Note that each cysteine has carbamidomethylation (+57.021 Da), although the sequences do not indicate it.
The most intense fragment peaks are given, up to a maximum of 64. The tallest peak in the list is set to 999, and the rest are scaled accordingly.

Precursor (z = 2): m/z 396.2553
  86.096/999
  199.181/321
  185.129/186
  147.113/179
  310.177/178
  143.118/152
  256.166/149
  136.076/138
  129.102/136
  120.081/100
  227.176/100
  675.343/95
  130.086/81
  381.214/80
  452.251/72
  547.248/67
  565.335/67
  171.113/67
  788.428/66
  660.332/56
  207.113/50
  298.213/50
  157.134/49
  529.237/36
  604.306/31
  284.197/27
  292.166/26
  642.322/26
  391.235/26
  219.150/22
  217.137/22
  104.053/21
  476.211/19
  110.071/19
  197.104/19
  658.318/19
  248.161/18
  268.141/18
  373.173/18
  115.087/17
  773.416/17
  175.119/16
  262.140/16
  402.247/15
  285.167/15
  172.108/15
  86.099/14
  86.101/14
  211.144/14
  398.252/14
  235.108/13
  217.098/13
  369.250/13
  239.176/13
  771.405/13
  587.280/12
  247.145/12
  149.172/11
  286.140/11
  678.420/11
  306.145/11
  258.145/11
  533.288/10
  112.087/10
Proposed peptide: IILAAYK
Confidence: 99%
Alternative assignments: none
Molecular formula: C39H66N8O9; Bonds covered: 6 of 6; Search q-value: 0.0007; Protein match: Oxidoreductase, NAD-binding domain protein (wlbA, D5RFG6); Position in protein: 330-336; Protein's organism: Fusobacterium nucleatum; Residues the ladder does not order: none
Ion assignments: {"86.096": "L/I immonium", "129.102": "y1-H2O", "130.086": "y1-NH3", "136.076": "Y immonium", "147.113": "y1", "157.134": "internal LA-CO", "185.129": "internal LA", "199.181": "a2", "207.113": "internal AY-CO", "227.176": "b2", "235.108": "internal AY", "256.166": "internal LAA", "292.166": "y2-H2O", "298.213": "internal ILA", "306.145": "internal AAY", "310.177": "y2", "369.250": "internal ILAA", "381.214": "y3", "452.251": "y4", "565.335": "y5", "678.420": "y6"}

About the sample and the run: The sample analysed here came from Fusobacterium nucleatum subsp. nucleatum ATCC 23726. The sample: strain: ATCC 23726; material: cells; genome: NZ_CP028109.1. Peptides were produced with trypsin as the protease. MS instrument: Orbitrap Fusion | fragmentation: HCD.